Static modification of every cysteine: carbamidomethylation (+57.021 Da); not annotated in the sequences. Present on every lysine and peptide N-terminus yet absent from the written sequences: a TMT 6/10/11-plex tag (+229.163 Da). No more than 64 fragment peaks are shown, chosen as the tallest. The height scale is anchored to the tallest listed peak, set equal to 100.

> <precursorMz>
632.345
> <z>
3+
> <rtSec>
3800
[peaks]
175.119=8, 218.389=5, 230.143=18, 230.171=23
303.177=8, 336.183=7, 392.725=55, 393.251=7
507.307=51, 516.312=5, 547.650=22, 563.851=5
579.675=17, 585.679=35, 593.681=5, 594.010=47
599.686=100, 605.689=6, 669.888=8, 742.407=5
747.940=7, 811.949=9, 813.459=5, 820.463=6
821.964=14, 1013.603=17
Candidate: EKS(+79.97)LDLPDRQR
Assignment confidence: 99%
Mods: phosphorylation on S3 | Elemental formula: C72[13C]8H138N21[15N]2O27P | Share of listed intensity explained: 63% | Backbone bonds with an ion: 5 of 10 | Protein match: Disks large-associated protein 2 (Dlgap2, Q8BJ42) | Residues: 1010-1020 | Species: Mus musculus | Residues the ladder does not order: E1-D5, P7-D8
What each peak is:
ion	m/z
y1+	175.119
y3++	230.143
whole tag	230.171
y2+	303.177
y5++	336.183
y6++	392.725
b3-H3PO4++	393.251
b5-H3PO4++	507.307
b6-H3PO4++	563.851
parent-H3PO4+++	599.686
b8-H3PO4++	669.888
b9-H3PO4++	747.940
b5-H3PO4+	1013.603

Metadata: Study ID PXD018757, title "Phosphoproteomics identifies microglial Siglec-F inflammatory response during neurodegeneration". The sample derives from Mus musculus. Conditions of this sample: method: TMT labelled, phosphopeptide enrichment, LC-MS/MS. Proteolytic enzyme: trypsin. The fragments were produced by HCD.